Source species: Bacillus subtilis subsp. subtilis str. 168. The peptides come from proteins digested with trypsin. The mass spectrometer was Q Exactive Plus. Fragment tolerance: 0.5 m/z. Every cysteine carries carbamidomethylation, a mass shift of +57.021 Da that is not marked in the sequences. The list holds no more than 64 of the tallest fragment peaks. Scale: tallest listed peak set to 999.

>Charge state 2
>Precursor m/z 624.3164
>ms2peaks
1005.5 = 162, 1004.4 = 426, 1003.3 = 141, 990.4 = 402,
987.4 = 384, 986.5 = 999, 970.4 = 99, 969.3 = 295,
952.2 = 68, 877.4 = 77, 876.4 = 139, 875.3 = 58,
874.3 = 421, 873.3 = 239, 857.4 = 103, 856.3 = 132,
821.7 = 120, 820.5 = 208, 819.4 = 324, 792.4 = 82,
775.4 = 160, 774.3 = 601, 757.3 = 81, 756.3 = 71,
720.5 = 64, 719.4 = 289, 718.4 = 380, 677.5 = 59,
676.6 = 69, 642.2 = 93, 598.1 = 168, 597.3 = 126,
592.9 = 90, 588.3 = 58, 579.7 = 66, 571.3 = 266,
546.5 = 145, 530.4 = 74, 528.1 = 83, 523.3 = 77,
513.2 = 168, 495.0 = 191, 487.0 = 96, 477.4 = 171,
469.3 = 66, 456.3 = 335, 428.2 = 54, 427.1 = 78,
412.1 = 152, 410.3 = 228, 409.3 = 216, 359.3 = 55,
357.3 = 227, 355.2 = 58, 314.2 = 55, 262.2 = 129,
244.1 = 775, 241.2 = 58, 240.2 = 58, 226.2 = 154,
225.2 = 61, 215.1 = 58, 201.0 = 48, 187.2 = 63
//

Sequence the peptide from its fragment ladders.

The precursor is at m/z 624.3164, its charge is 2+, and its neutral mass is 1246.618 Da.

The y series is read from the C-terminus and starts from water plus a proton (19.018):
y2 244.1: +225.1 = maybe K/Q + P; order not shown
y3 357.3: +113.2 = L/I
y4 456.3: +99.0 = V
y5 571.3: +115.0 = D
y6 718.4: +147.1 = F
y7 819.4: +101.0 = T
y8 876.4: +57.0 = G
y9 990.4: +114.0 = N
Intact peptide (MH+) less the final y ion: 257.2 = maybe A + W, or C(+57.02) + P, or E + K/Q, or R + T; order not shown

Series: b; read from: N-terminus; start: a proton (1.007):
b? 792.4: +791.4 = an unassigned stretch
b? 1004.4: +212.0 = maybe D + P, or L/I + V; order not shown
Subtracting water and the last b ion from MH+: 225.2 = maybe K/Q + P; order not shown

Reading, N- to C-terminus: [257.2]NGTFDVL[225.1] (unresolved stretches are given as masses). I and L are not distinguished.

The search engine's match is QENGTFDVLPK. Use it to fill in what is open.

257.2: QE, 257.101 by calculation
225.1: PK, 225.148 by calculation
The peptide's calculated mass is 1246.619 Da.

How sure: confident, 99%
Fragment ions: 226.2 (y2-18) | 240.2 (b2-18) | 244.1 (y2) | 355.2 (b3-17) | 357.3 (y3) | 410.3 (y7^2) | 412.1 (b4-17) | 456.3 (y4) | 513.2 (b5-17) | 571.3 (y5) | 718.4 (y6) | 774.3 (b7-18) | 775.4 (b7-18 iso1) | 792.4 (b7) | 819.4 (y7) | 820.5 (y7 iso1) | 873.3 (b8-18) | 876.4 (y8) | 877.4 (y8 iso1) | 986.5 (b9-18) | 987.4 (b9-18 iso1) | 990.4 (y9) | 1004.4 (b9) | 1005.5 (b9 iso1)